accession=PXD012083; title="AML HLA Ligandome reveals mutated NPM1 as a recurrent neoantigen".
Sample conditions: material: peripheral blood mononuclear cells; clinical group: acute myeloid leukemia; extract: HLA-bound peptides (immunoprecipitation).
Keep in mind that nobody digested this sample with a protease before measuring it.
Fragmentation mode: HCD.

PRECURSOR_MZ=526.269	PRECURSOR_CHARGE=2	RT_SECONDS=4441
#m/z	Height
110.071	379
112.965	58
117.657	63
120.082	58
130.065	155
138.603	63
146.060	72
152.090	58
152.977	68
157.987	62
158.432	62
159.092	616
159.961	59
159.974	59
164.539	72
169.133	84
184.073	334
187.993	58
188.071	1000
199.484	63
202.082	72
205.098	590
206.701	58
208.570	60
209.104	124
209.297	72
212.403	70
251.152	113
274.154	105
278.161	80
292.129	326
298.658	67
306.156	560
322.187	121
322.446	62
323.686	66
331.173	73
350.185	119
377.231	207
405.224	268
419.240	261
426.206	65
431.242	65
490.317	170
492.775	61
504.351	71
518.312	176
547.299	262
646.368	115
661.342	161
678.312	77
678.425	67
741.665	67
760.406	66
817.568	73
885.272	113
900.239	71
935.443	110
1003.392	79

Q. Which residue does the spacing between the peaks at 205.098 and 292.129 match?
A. Observed difference: 87.031. Matching residue: serine (S). Residue mass: 87.032.

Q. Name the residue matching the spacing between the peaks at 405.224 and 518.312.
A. The gap equals 113.088 and corresponds to leucine or isoleucine (L/I), which has a residue mass of 113.084.

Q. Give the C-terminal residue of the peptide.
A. W, tryptophan.

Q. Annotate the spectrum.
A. {"205.10": "y1", "292.13": "y2", "405.22": "b4", "518.31": "b5", "646.37": "b6", "323.69": "b6++", "760.41": "b7", "935.44": "y8-NH3", "169.13": "a2", "377.23": "a4", "306.16": "internal PAH", "322.19": "internal AHL", "419.24": "internal PAHL", "547.30": "internal PAHLQ", "661.34": "internal PAHLQN", "110.07": "immonium H", "159.09": "immonium W"}

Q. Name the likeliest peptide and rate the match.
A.
- VPAHLQNSW [very high, 99%]

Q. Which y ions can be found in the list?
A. y1 and y2.

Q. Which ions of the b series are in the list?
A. b4, b5, b6 and b7.